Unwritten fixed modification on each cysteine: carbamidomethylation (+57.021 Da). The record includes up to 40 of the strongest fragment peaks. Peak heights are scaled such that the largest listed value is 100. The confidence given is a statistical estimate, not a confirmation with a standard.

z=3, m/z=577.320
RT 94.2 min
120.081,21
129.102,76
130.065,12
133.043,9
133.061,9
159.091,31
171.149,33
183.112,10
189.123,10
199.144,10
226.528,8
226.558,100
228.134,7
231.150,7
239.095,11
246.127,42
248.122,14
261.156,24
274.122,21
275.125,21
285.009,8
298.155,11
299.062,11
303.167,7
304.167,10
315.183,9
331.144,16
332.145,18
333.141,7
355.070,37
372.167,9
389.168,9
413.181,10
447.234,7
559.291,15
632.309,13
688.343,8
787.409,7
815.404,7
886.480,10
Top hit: VVKFPWEVLNAWKN (good)
Mods: none; Formula: C85H124N20O19; Bonds covered: 6 of 13; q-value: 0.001; Taxon: Fervidobacterium changbaicum; Precursor neutral mass: 1728.938 Da; Stretches of unproven order: K3-E7, V8-L9, N10-A11
What each peak is:
120.081,21 imm. F
129.102,76 unknown
130.065,12 unknown
133.043,9 unknown
133.061,9 y1
159.091,31 imm. W
171.149,33 a2
183.112,10 unknown
189.123,10 unknown
199.144,10 b2
226.528,8 unknown
226.558,100 unknown
228.134,7 unknown
231.150,7 unknown
239.095,11 unknown
246.127,42 unknown
248.122,14 unknown
261.156,24 y2
274.122,21 unknown
275.125,21 unknown
285.009,8 unknown
298.155,11 unknown
299.062,11 unknown
303.167,7 unknown
304.167,10 unknown
315.183,9 unknown
331.144,16 unknown
332.145,18 unknown
333.141,7 unknown
355.070,37 unknown
372.167,9 int. NAW
389.168,9 unknown
413.181,10 int. PWE
447.234,7 y3
559.291,15 unknown
632.309,13 y5
688.343,8 unknown
787.409,7 unknown
815.404,7 unknown
886.480,10 b7

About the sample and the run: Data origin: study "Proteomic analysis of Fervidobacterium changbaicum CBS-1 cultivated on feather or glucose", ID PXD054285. The sample is from Fervidobacterium changbaicum. Comparative shotgun proteomics of the thermophilic bacterium Fervidobacterium changbaicum CBS-1 grown anaerobically on chicken feather or glucose as sole carbon source. Cellular proteome and exoproteome were analysed to find enzymes involved in feather keratin degradation. Recorded for this sample: strain: CBS-1; genome: CP026721. Peptides were produced with trypsin as the protease. The peptides were measured on Orbitrap Exploris 480.